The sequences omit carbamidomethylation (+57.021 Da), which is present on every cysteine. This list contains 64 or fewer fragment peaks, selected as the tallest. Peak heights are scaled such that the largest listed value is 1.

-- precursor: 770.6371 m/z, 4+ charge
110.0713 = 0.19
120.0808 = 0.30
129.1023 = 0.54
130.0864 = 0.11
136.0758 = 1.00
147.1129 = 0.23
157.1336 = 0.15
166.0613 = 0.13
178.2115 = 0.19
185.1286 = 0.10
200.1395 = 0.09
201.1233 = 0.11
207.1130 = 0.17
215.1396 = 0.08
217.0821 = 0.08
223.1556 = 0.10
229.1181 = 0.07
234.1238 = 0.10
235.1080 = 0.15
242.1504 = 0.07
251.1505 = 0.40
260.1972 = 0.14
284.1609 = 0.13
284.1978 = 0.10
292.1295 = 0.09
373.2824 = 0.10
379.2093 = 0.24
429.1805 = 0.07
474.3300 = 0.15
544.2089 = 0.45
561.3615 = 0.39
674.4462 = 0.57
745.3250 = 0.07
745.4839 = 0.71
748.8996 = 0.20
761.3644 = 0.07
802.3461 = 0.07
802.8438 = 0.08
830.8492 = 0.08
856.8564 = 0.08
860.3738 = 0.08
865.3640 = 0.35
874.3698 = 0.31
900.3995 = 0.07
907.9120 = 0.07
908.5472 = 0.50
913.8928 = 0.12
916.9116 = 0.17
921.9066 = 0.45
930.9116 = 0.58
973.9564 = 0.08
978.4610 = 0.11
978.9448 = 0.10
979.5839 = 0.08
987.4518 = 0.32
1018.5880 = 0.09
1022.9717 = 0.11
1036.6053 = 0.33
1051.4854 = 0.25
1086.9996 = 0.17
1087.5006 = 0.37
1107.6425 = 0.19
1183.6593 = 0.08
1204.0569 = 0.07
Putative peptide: unknown
Neutral mass: 3078.519 Da

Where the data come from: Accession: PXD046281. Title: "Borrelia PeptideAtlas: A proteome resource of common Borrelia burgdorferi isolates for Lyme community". Sample source (organism): Borreliella burgdorferi. Experimental condition: run type: fraction series; strain: B31-5A4; extract: total proteome, high pH reversed-phase fractionation; fraction: fraction 6.